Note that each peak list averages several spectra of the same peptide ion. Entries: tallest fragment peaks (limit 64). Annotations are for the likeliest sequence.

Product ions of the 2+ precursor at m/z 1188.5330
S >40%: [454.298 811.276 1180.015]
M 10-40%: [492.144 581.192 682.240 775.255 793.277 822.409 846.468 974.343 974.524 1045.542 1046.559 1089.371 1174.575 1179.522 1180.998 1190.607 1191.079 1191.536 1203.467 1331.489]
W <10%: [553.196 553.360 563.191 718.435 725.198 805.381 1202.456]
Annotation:
y4 454.298
b7 811.276
prec-NH3(2+) 1180.015
b9 1089.371
b4-H2O 492.144
y10 1174.575
prec-H2O(2+) 1179.522
b6 682.240
b8 974.343
b5 581.192
b7-H2O 793.277
y9 1045.542
y9+i 1046.559
y8 974.524
b11 1331.489
b10+i 1203.467
b10 1202.456
b5-H2O 563.191
a5 553.196
y5 553.360
Sequences that fit:
  C[Carbamidomethyl]DSFATEYDLEAEEYVPIPK, 99%
Modified residues: carbamidomethylation on C1
Matched intensity: 78%
Stretches of unproven order: C1-A5, E13-Y15, P17-K20

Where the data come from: The biological source of the sample is Zea mays. Peptide fragmentation: CID.